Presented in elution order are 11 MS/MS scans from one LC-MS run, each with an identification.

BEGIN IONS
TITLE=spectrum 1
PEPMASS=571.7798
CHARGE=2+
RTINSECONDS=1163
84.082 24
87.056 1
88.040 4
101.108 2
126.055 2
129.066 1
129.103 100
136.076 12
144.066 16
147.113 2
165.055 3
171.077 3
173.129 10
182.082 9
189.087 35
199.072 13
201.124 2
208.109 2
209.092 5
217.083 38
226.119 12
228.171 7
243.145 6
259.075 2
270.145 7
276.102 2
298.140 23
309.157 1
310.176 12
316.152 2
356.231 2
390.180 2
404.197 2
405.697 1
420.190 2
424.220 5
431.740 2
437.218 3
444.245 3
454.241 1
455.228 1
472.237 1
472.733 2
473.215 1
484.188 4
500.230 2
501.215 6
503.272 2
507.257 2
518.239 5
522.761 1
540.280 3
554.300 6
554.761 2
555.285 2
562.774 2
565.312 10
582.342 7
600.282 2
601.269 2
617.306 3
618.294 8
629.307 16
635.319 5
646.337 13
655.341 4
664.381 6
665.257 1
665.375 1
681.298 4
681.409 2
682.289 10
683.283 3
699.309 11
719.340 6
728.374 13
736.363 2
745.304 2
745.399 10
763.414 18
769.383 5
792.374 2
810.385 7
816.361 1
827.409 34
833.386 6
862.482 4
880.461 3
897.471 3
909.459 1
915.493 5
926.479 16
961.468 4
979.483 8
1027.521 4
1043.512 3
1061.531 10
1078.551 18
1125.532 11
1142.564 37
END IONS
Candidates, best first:
1) DTVKQM[Oxidation]NKY [0.99]
Peak identities: 84.082 [imm. K-NH3], 87.056 [imm. N], 88.040 [a(1)], 101.108 [imm. K], 136.076 [imm. Y], 182.082 [y(1)], 189.087 [a(2)], 199.072 [b(2)-H2O], 217.083 [b(2)], 298.140 [b(3)-H2O], 310.176 [y(2)], 316.152 [b(3)], 356.231 [internal-VKQ], 390.180 [internal-M[Oxidation]NK], 404.197 [internal-KQM[Oxidation]], 405.697 [y(6)-NH3²⁺], 424.220 [y(3)], 444.245 [b(4)], 455.228 [y(7)-NH3²⁺], 472.237 [b(8)-H2O²⁺], 472.733 [b(8)-NH3²⁺], 507.257 [y(4)-CH4SO], 518.239 [internal-KQM[Oxidation]N], 554.300 [b(5)-H2O], 555.285 [b(5)-NH3], 562.774 [parent-H2O²⁺], 635.319 [y(5)-CH4SO], 655.341 [b(6)-CH4SO], 682.289 [y(5)-NH3], 699.309 [y(5)], 719.340 [b(6)], 763.414 [y(6)-CH4SO], 769.383 [b(7)-CH4SO], 810.385 [y(6)-NH3], 816.361 [b(7)-NH3], 827.409 [y(6)], 833.386 [b(7)], 862.482 [y(7)-CH4SO], 909.459 [y(7)-NH3], 926.479 [y(7)], 961.468 [b(8)], 1027.521 [y(8)]

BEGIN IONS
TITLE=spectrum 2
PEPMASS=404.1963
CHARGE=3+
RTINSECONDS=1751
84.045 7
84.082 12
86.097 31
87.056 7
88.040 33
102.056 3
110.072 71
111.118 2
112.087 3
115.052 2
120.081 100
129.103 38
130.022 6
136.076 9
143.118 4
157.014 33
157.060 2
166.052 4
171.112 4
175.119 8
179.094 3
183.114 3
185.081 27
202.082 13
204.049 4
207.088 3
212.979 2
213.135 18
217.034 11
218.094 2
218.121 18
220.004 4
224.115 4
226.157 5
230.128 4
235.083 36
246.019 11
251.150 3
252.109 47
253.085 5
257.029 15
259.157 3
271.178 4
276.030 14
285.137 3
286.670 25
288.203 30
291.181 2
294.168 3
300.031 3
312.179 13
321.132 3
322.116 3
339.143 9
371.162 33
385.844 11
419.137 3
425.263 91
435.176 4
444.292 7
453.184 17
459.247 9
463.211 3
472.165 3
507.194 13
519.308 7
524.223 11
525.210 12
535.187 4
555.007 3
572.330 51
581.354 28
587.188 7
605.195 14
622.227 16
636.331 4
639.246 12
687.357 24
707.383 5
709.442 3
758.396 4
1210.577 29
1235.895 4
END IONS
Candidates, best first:
1) NHSNADFHRI [0.99]
Peak identities: 86.097 [imm. L/I], 87.056 [a(1)], 88.040 [imm. D], 110.072 [imm. H], 112.087 [imm. R-NH3], 120.081 [imm. F], 202.082 [internal-SN], 213.135 [y(3)²⁺], 224.115 [a(2)], 235.083 [b(2)-NH3], 252.109 [b(2)], 271.178 [y(2)-NH3], 285.137 [internal-FH], 286.670 [y(4)²⁺], 288.203 [y(2)], 294.168 [internal-HR], 321.132 [b(3)-H2O], 322.116 [b(3)-NH3], 339.143 [b(3)], 425.263 [y(3)], 435.176 [b(4)-H2O], 453.184 [b(4)], 507.194 [b(5)-NH3], 524.223 [b(5)], 572.330 [y(4)], 622.227 [b(6)-NH3], 639.246 [b(6)], 687.357 [y(5)], 758.396 [y(6)], 1210.577 [parent]

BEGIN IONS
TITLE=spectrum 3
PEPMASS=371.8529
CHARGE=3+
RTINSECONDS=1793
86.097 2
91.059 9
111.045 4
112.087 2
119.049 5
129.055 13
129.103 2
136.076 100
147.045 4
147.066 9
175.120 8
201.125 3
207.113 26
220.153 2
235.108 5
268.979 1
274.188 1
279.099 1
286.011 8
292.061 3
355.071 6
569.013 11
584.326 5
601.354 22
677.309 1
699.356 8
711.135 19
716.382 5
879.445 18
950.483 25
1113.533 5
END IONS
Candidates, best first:
1) YAYDGNRVR [0.99]
Peak identities: 112.087 [imm. R-NH3], 136.076 [imm. Y], 175.120 [y(1)], 207.113 [a(2)], 235.108 [b(2)], 274.188 [y(2)], 279.099 [internal-YD], 584.326 [y(5)-NH3], 601.354 [y(5)], 699.356 [y(6)-NH3], 716.382 [y(6)], 879.445 [y(7)], 950.483 [y(8)]

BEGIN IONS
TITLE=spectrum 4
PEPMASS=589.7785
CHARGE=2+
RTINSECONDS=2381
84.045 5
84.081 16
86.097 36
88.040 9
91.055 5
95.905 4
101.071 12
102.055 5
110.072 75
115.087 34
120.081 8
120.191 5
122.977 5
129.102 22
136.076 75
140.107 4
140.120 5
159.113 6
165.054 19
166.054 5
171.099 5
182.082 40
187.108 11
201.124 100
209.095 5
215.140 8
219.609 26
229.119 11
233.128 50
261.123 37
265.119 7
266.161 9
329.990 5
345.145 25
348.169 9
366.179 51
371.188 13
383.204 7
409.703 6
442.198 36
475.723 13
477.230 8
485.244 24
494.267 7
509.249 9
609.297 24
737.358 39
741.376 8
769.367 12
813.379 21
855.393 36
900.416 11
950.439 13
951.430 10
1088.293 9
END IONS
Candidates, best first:
1) DIHKDQPYY [0.99]
Peak identities: 84.045 [imm. Q-NH3], 84.081 [imm. K-NH3], 86.097 [imm. L/I], 88.040 [a(1)], 101.071 [imm. Q], 110.072 [imm. H], 136.076 [imm. Y], 182.082 [y(1)], 201.124 [a(2)], 229.119 [b(2)], 233.128 [internal-PY-CO], 261.123 [internal-PY], 266.161 [internal-HK], 345.145 [y(2)], 348.169 [b(3)-H2O], 366.179 [b(3)], 442.198 [y(3)], 475.723 [y(7)²⁺], 509.249 [internal-HKDQ], 609.297 [b(5)], 737.358 [b(6)], 813.379 [y(6)], 950.439 [y(7)]

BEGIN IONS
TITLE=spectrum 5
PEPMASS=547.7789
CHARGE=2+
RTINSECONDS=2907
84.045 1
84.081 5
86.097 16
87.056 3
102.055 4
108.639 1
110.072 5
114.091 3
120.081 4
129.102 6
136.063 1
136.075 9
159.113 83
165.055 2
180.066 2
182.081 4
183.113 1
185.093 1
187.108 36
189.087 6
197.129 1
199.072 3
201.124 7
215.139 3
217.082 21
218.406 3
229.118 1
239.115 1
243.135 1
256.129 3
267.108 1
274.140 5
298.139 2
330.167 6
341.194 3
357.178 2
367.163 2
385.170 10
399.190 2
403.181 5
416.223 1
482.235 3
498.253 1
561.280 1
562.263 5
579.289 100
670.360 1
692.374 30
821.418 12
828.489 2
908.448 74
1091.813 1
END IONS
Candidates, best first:
1) SVSELPSRGY [0.99]
Peak identities: 84.045 [imm. E-H2O], 86.097 [imm. L/I], 102.055 [imm. E], 136.075 [imm. Y], 159.113 [a(2)], 182.081 [y(1)], 185.093 [internal-PS], 187.108 [b(2)], 189.087 [internal-SE-CO], 199.072 [internal-SE-H2O], 215.139 [internal-EL-CO], 217.082 [internal-SE], 243.135 [internal-EL], 256.129 [b(3)-H2O], 274.140 [b(3)], 330.167 [internal-SEL], 341.194 [internal-PSR], 385.170 [b(4)-H2O], 403.181 [b(4)], 482.235 [y(4)], 498.253 [b(5)-H2O], 561.280 [y(5)-H2O], 562.263 [y(5)-NH3], 579.289 [y(5)], 692.374 [y(6)], 821.418 [y(7)], 908.448 [y(8)]

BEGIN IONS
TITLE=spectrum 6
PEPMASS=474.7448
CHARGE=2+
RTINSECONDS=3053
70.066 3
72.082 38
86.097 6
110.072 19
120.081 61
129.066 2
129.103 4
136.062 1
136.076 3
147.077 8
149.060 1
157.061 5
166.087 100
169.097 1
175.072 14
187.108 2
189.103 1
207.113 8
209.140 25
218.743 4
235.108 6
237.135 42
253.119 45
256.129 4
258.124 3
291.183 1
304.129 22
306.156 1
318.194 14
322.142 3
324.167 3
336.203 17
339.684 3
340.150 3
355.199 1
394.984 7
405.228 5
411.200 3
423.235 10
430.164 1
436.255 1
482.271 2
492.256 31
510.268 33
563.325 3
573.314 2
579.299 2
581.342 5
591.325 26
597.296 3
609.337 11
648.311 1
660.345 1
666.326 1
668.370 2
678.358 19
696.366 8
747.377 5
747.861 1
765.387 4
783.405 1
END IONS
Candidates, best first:
1) HVVSSVSSF [0.99]
Peak identities: 72.082 [imm. V], 110.072 [imm. H], 120.081 [imm. F], 147.077 [internal-SS-CO], 157.061 [internal-SS-H2O], 166.087 [y(1)], 169.097 [internal-VS-H2O], 175.072 [internal-SS], 187.108 [internal-VS], 209.140 [a(2)], 235.108 [y(2)-H2O], 237.135 [b(2)], 253.119 [y(2)], 318.194 [b(3)-H2O], 322.142 [y(3)-H2O], 336.203 [b(3)], 339.684 [b(7)-H2O²⁺], 340.150 [y(3)], 405.228 [b(4)-H2O], 423.235 [b(4)], 482.271 [a(5)], 492.256 [b(5)-H2O], 510.268 [b(5)], 581.342 [a(6)], 591.325 [b(6)-H2O], 609.337 [b(6)], 668.370 [a(7)], 678.358 [b(7)-H2O], 696.366 [b(7)], 765.387 [b(8)-H2O], 783.405 [b(8)]

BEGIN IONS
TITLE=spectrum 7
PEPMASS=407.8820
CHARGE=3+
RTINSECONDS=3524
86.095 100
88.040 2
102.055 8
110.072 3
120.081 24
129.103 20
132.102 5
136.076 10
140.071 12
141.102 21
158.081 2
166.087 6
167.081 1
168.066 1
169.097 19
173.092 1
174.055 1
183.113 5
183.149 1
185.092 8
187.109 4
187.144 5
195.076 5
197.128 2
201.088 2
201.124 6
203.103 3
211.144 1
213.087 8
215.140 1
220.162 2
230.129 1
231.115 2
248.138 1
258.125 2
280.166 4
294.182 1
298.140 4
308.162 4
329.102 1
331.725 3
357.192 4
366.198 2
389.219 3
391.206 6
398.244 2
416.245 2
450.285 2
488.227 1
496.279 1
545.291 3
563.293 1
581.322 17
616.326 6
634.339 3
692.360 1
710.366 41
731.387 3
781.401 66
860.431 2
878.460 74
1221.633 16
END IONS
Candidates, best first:
1) ETLPAEMRKF [0.99]
Peak identities: 86.095 [imm. L/I], 102.055 [a(1)], 120.081 [imm. F], 141.102 [internal-PA-CO], 166.087 [y(1)], 169.097 [internal-PA], 173.092 [internal-AE-CO], 183.149 [internal-LP-CO], 187.144 [internal-TL-CO], 197.128 [internal-TL-H2O], 201.088 [internal-AE], 203.103 [a(2)], 211.144 [internal-LP], 213.087 [b(2)-H2O], 215.140 [internal-TL], 294.182 [y(2)], 298.140 [internal-PAE], 391.206 [y(6)²⁺], 416.245 [internal-MRK], 450.285 [y(3)], 488.227 [internal-AEMR], 496.279 [y(8)²⁺], 545.291 [internal-EMRK], 581.322 [y(4)], 692.360 [y(5)-H2O], 710.366 [y(5)], 781.401 [y(6)], 860.431 [y(7)-H2O], 878.460 [y(7)], 1221.633 [parent]

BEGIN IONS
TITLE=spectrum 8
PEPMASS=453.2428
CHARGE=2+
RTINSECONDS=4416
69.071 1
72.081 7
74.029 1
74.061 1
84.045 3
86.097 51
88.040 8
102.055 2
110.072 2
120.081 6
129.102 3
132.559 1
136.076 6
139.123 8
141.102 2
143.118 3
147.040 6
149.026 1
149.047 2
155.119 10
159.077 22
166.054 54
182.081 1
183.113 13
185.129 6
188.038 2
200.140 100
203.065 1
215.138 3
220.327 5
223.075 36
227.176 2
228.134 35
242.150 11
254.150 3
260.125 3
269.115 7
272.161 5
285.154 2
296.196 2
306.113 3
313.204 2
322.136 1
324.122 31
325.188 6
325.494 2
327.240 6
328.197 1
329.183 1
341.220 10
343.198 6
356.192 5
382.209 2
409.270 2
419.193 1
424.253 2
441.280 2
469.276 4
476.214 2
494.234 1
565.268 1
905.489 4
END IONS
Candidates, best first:
1) NIIAGITGM[Oxidation] [0.98]
Peak identities: 74.061 [imm. T], 86.097 [imm. L/I], 102.055 [y(1)-CH4SO], 159.077 [y(2)-CH4SO], 166.054 [y(1)], 185.129 [internal-IA], 200.140 [a(2)], 215.138 [internal-IT], 223.075 [y(2)], 227.176 [internal-II], 228.134 [b(2)], 242.150 [internal-IAG], 254.150 [internal-GIT-H2O], 260.125 [y(3)-CH4SO], 272.161 [internal-GIT], 306.113 [y(3)-H2O], 324.122 [y(3)], 329.183 [internal-GITG], 341.220 [b(3)], 343.198 [internal-AGIT], 419.193 [y(4)-H2O], 441.280 [a(5)], 469.276 [b(5)], 476.214 [y(5)-H2O], 494.234 [y(5)], 565.268 [y(6)]

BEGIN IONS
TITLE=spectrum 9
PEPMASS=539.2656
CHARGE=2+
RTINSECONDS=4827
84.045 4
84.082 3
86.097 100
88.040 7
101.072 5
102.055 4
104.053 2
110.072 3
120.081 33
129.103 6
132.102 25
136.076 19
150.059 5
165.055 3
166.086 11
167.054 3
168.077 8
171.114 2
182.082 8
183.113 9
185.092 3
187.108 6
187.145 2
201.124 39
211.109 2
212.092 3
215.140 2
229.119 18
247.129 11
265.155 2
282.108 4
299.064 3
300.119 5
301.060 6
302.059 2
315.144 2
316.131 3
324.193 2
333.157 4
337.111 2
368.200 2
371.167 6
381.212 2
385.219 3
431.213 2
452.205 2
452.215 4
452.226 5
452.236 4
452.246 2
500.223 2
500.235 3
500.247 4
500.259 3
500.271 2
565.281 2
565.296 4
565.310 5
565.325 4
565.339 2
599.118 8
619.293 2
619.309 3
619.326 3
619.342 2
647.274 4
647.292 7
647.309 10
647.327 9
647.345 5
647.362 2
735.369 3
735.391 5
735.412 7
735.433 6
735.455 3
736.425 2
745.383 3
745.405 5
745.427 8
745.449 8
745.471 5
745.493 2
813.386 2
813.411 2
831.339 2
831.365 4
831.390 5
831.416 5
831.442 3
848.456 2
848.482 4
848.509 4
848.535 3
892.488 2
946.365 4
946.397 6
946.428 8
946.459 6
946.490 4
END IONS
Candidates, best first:
1) DLRDFPSDL [0.98]
Peak identities: 86.097 [imm. L/I], 88.040 [a(1)], 120.081 [imm. F], 132.102 [y(1)], 185.092 [internal-PS], 201.124 [a(2)], 211.109 [b(2)-H2O], 229.119 [b(2)], 247.129 [y(2)], 282.108 [internal-PSD-H2O], 300.119 [internal-PSD], 385.219 [b(3)], 431.213 [y(4)], 500.247 [b(4)], 647.309 [b(5)], 813.386 [b(7)-H2O], 831.390 [b(7)], 946.428 [b(8)]

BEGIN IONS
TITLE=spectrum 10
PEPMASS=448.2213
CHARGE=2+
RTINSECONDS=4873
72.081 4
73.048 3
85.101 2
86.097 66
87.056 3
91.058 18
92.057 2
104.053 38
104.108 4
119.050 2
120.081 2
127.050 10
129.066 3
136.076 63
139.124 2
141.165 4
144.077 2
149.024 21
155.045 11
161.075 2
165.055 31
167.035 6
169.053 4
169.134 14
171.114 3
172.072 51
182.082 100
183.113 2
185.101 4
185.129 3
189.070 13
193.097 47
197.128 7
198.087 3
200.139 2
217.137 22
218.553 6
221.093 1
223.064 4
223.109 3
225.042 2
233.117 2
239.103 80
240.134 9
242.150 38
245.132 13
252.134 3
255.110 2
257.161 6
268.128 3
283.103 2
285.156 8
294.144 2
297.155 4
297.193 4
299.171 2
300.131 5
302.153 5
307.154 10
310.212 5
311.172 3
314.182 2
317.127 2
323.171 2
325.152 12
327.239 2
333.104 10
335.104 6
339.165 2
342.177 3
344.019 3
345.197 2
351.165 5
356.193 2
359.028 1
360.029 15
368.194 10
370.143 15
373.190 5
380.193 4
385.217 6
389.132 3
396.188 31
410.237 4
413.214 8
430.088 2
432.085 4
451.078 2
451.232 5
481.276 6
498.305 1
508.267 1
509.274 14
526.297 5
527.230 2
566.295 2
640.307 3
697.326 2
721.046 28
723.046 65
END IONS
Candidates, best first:
1) GNIGALMGY [0.99]
Peak identities: 86.097 [imm. L/I], 87.056 [imm. N], 104.053 [imm. M], 129.066 [internal-GA], 136.076 [imm. Y], 144.077 [a(2)], 155.045 [b(2)-NH3], 161.075 [internal-MG-CO], 171.114 [internal-IG], 172.072 [b(2)], 182.082 [y(1)], 185.129 [internal-AL], 189.070 [internal-MG], 217.137 [internal-LM-CO], 221.093 [y(2)-H2O], 239.103 [y(2)], 242.150 [internal-IGA], 245.132 [internal-LM], 257.161 [a(3)], 268.128 [b(3)-NH3], 285.156 [b(3)], 302.153 [internal-LMG], 314.182 [a(4)], 325.152 [b(4)-NH3], 342.177 [b(4)], 356.193 [internal-NIGA], 370.143 [y(3)], 373.190 [internal-GALM], 385.217 [a(5)], 396.188 [b(5)-NH3], 413.214 [b(5)], 498.305 [a(6)], 509.274 [b(6)-NH3], 526.297 [b(6)], 640.307 [b(7)-NH3], 697.326 [b(8)-NH3]

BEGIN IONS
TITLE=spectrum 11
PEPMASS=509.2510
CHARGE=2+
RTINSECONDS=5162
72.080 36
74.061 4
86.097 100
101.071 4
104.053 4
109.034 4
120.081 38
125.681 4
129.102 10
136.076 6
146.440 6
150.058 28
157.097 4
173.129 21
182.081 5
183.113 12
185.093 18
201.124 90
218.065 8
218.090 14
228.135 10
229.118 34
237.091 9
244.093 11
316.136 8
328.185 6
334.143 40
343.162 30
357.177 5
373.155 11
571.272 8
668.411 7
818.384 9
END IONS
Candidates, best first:
1) DIVQDIPSM [0.99]
Peak identities: 72.080 [imm. V], 86.097 [imm. L/I], 101.071 [imm. Q], 104.053 [imm. M], 150.058 [y(1)], 157.097 [internal-PS-CO], 185.093 [internal-PS], 201.124 [a(2)], 228.135 [internal-VQ], 229.118 [b(2)], 237.091 [y(2)], 244.093 [internal-QD], 316.136 [y(3)-H2O], 328.185 [b(3)], 334.143 [y(3)], 343.162 [internal-VQD], 357.177 [internal-QDI], 571.272 [b(5)]

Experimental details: Biological source: Homo sapiens. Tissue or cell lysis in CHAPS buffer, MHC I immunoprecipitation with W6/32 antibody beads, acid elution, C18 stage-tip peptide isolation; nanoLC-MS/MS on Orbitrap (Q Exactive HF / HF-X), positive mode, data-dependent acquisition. Sample details: extract: MHC class I immunoprecipitated peptides. Data were acquired on peptides that had not been treated with a protease.